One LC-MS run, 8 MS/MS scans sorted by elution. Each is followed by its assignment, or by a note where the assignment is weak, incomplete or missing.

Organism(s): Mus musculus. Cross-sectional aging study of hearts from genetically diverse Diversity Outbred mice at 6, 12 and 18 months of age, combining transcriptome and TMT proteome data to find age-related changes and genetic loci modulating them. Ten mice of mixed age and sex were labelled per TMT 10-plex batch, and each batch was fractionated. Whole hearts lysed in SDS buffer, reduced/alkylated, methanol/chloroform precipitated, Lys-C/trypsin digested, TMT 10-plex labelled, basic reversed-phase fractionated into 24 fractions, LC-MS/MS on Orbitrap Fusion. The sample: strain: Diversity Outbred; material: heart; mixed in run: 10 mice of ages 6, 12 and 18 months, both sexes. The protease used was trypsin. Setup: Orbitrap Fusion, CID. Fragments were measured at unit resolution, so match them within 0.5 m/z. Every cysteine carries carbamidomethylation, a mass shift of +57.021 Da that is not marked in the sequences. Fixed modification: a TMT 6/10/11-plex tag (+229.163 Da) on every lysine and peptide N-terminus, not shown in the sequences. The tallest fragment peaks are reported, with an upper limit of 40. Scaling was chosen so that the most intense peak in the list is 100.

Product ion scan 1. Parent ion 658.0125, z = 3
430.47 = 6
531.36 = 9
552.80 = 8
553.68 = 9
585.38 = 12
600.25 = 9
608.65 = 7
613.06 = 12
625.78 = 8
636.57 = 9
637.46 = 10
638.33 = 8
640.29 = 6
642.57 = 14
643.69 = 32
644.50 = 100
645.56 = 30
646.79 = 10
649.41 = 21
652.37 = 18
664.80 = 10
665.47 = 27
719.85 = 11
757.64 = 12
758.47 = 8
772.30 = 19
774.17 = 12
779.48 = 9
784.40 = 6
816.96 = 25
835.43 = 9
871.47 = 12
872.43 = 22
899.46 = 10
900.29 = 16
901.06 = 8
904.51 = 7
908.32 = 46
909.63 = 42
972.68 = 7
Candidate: not identified

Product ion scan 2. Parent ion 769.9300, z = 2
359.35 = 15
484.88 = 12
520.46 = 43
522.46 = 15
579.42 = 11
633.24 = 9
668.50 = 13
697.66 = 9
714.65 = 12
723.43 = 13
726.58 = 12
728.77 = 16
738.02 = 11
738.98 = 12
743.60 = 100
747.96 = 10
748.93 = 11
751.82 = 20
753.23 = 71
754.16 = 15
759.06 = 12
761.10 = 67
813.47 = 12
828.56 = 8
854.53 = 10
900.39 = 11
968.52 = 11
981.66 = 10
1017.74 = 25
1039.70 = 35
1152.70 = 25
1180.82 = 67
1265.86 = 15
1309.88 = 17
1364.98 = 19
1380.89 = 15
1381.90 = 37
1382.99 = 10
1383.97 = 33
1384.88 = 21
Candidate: EYGFQNAILVR
Estimated confidence: leaning
Next best: EYGFQNALIVR, doubtful
The I/L forms fit the peaks equally well.
What each peak is for the first candidate: y9 (1017.74) | y10 (1180.82) | b1 (359.35) | b2 (522.46) | b3 (579.42) | b4 (726.58) | b5 (854.53) | b6 (968.52) | b7 (1039.70) | b8 (1152.70) | b9 (1265.86) | b10 (1364.98) | y6-NH3 (668.50) | precursor-H2O²⁺ (761.10)

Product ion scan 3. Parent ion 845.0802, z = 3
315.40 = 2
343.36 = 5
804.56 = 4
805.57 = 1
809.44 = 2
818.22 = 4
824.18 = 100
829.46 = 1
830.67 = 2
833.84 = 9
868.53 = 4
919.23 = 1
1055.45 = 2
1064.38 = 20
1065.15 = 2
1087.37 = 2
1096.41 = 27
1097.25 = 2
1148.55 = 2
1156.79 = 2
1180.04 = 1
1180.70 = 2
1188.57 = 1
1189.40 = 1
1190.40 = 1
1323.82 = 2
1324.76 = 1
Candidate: IPSAVGYQPTLATDMGTM[Oxidation]QER, carrying a sodium ion in place of a proton (+21.982 Da) at an undetermined site
Estimated confidence: doubtful
Next best: IPSAVGYQPTLATDM[Oxidation]GTMQER with a sodium ion in place of a proton (+21.982 Da); the site is not settled, doubtful
Localization is not certain.
What each peak is for the first candidate: y7 (868.53) | y20²⁺ (1096.41) | b1 (343.36) | b14²⁺ (833.84) | b14-H2O²⁺ (824.18)

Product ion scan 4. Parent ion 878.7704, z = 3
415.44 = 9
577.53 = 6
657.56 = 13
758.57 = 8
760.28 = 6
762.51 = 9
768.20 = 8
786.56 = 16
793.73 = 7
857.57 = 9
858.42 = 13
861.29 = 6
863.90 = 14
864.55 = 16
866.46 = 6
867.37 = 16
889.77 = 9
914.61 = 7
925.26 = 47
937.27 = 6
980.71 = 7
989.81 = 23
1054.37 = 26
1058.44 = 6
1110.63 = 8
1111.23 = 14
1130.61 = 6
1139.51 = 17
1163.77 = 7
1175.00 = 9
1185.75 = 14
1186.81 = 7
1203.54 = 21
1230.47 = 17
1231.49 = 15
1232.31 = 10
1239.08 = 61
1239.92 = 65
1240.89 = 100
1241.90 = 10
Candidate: no confident match

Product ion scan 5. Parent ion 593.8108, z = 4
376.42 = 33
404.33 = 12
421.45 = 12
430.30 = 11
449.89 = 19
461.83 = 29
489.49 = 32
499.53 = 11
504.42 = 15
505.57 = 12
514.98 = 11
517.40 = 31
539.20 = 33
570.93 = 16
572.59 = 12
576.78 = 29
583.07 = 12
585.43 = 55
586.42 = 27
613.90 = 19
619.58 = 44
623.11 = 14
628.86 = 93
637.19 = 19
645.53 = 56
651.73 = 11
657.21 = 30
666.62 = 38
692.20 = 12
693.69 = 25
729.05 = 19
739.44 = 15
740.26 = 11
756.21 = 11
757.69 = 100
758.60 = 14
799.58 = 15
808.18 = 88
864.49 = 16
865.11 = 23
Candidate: SSIQITGALEDQMNQLK, carrying a calcium ion in place of two protons (+37.947 Da) at an undetermined site
Estimated confidence: fairly confident
Next best: none
What each peak is: y1 (376.42) | y2 (489.49) | y7²⁺ (572.59) | y8²⁺ (637.19) | y9²⁺ (693.69) | y10²⁺ (729.05) | y11²⁺ (757.69) | y12²⁺ (808.18) | y13²⁺ (864.49) | b2 (404.33) | b3 (517.40) | b4 (645.53) | b11²⁺ (692.20) | b12²⁺ (756.21)

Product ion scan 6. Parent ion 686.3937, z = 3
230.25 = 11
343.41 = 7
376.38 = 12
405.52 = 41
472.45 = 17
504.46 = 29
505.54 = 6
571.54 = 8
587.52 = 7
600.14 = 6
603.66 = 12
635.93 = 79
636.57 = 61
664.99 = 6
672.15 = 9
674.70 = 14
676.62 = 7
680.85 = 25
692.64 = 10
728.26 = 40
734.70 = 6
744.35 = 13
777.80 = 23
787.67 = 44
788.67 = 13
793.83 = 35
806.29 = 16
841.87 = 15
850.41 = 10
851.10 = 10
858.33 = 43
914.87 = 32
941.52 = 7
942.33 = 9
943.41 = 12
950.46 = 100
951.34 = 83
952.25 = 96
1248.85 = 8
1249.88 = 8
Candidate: LEVYQSIADLAVGAK plus a sodium ion in place of a proton (+21.982 Da), site not determined
Estimated confidence: fairly confident
Next best: none
What each peak is: y1 (376.38) | y3 (504.46) | y4 (603.66) | y5 (674.70) | y6 (787.67) | y12²⁺ (744.35) | y13²⁺ (793.83) | y14²⁺ (858.33) | b1 (343.41) | b2 (472.45) | b3 (571.54) | b4 (734.70) | b9²⁺ (635.93) | b10²⁺ (692.64) | b11²⁺ (728.26) | b12²⁺ (777.80) | b13²⁺ (806.29) | b14²⁺ (841.87) | precursor-H2O³⁺ (680.85) | y3 M+1 (505.54) | y6 M+1 (788.67)

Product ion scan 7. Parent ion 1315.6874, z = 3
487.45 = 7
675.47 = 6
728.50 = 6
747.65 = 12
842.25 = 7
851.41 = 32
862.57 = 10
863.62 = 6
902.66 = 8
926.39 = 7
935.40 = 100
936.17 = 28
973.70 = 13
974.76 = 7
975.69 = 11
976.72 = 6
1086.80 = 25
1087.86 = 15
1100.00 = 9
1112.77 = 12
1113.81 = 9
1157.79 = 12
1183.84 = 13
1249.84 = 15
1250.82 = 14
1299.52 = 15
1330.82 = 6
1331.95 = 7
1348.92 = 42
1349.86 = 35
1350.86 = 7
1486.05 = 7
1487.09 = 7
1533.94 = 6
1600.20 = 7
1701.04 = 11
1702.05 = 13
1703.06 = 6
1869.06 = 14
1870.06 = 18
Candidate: GSITSVQAIYVPADDLTDPAPATTFAHLDATTVLSR selected as M+1
Estimated confidence: doubtful
Next best: none
What each peak is: y7 (747.65) | y8 (862.57) | y9 (975.69) | y10 (1112.77) | y11 (1183.84) | y12 (1330.82) | y16 (1701.04) | y16²⁺ (851.41) | y18 (1869.06) | y18²⁺ (935.40) | y21²⁺ (1100.00) | b3 (487.45) | b5 (675.47) | b7 (902.66) | b8 (973.70) | b9 (1086.80) | b10 (1249.84) | b11 (1348.92) | b11-NH3 (1331.95) | y8 M+1 (863.62) | b8 M+1 (974.76) | y9 M+1 (976.72) | b9 M+1 (1087.86) | y10 M+1 (1113.81) | b10 M+1 (1250.82) | b11 M+1 (1349.86) | y16 M+1 (1702.05) | y18 M+1 (1870.06)

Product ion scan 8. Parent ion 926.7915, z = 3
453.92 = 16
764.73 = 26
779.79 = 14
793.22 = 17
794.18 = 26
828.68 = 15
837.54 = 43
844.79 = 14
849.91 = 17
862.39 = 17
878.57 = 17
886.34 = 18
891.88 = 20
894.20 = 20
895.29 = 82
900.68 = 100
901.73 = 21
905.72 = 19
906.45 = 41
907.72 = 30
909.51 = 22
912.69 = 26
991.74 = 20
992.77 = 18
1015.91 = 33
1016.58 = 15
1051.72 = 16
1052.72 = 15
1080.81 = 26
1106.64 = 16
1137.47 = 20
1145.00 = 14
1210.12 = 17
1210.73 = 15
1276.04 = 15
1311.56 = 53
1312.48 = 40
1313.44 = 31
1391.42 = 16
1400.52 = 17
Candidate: MMLQATGETITEDDIEELMK and a sodium ion in place of a proton (+21.982 Da), position not fixed by the fragments
Estimated confidence: tentative
Next best: none
What each peak is: y5 (878.57) | y6 (991.74) | y7 (1106.64) | y11²⁺ (794.18) | y12²⁺ (844.79) | b16²⁺ (1015.91)